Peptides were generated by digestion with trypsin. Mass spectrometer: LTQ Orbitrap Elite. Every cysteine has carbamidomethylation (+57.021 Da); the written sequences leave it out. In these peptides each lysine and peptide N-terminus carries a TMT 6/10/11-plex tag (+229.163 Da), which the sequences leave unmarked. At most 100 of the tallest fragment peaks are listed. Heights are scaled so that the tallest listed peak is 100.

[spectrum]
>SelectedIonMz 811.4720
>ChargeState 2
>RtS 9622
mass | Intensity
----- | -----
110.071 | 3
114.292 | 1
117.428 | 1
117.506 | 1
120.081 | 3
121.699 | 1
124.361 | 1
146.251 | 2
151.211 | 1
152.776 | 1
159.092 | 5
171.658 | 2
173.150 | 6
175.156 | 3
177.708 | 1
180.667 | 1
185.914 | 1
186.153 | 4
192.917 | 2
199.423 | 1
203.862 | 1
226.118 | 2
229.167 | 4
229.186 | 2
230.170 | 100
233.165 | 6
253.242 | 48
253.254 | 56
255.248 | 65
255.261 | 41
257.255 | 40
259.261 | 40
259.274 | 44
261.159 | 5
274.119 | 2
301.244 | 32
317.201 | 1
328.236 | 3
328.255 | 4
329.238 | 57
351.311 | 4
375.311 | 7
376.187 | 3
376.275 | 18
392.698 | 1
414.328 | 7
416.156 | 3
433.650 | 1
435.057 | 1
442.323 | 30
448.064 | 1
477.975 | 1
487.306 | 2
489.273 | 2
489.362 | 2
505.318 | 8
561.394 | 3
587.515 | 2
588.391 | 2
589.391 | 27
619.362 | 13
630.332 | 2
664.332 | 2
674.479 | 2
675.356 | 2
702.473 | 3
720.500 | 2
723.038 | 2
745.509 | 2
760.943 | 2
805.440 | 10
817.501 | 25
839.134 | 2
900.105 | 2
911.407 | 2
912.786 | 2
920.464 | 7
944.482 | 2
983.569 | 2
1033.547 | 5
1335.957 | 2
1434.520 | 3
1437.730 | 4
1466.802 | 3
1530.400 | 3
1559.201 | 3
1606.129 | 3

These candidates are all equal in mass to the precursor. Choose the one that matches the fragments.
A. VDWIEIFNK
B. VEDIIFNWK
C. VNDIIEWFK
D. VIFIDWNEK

Result: D, VIFIDWNEK. Totals of matched b and y ions: 2 for A, 2 for B, 2 for C and 11 for D.

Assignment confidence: high
Peaks accounted for: 120.08 (Imm-F) | 159.09 (Imm-W) | 230.17 (intact tag) | 301.24 (a1) | 329.24 (b1) | 376.19 (internal-FID) | 376.28 (y1) | 414.33 (a2) | 416.16 (internal-DWN) | 442.32 (b2) | 487.31 (y2-H2O) | 489.27 (internal-IFID) | 505.32 (y2) | 561.39 (a3) | 589.39 (b3) | 619.36 (y3) | 674.48 (a4) | 702.47 (b4) | 805.44 (y4) | 817.50 (b5) | 920.46 (y5) | 1033.55 (y6)